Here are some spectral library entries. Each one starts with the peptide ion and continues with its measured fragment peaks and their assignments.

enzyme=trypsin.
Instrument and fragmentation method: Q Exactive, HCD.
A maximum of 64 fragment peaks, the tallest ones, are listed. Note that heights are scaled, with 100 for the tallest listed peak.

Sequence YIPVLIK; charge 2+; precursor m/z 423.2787
183.113 : 4 / 183.150 : 3 / 185.165 : 5 / 187.087 : 8 /
187.145 : 1 / 197.129 : 87 / 199.181 : 18 / 201.124 : 5 /
204.138 : 6 / 207.113 : 4 / 211.145 : 3 / 212.142 : 2 /
213.160 : 6 / 215.139 : 2 / 223.108 : 3 / 223.156 : 3 /
226.119 : 3 / 227.175 : 6 / 235.109 : 3 / 240.135 : 3 /
242.187 : 4 "y2-H2O" / 244.130 : 1 / 249.160 : 96 "a2" / 249.588 : 3 /
251.151 : 1 / 252.832 : 1 / 253.118 : 2 / 255.147 : 1 /
259.108 : 12 / 260.197 : 24 "y2" / 261.158 : 3 / 272.173 : 3 /
274.187 : 1 / 276.135 : 3 / 277.156 : 3 "b2" / 278.155 : 1 /
282.144 : 1 / 285.205 : 13 "y5^2" / 297.158 : 1 / 306.161 : 17 /
307.101 : 5 / 310.177 : 4 / 310.213 : 100 "IPV internal" / 334.156 : 3 /
355.174 : 3 / 373.282 : 31 "y3" / 374.241 : 1 / 395.303 : 15 /
405.206 : 3 / 426.199 : 1 / 436.231 : 3 / 454.243 : 1 /
472.349 : 13 "y4" / 482.332 : 3 / 484.327 : 3 / 498.167 : 1 /
545.305 : 3 / 551.258 : 4 / 551.392 : 1 / 557.321 : 4 /
569.313 : 1 / 569.403 : 50 "y5" / 621.370 : 3 / 634.336 : 2
ID confidence: high